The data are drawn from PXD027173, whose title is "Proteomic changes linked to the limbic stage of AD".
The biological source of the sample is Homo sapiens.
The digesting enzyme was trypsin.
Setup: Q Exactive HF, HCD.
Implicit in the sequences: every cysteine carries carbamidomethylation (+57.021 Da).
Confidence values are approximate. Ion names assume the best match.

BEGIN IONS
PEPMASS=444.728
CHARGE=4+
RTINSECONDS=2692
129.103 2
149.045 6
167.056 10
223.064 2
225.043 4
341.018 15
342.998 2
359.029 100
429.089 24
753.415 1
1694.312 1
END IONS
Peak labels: 753.42: y6+, 129.10: y1-H2O+
Putative peptide: GSDNHSPISKYTIQTK, probability 60%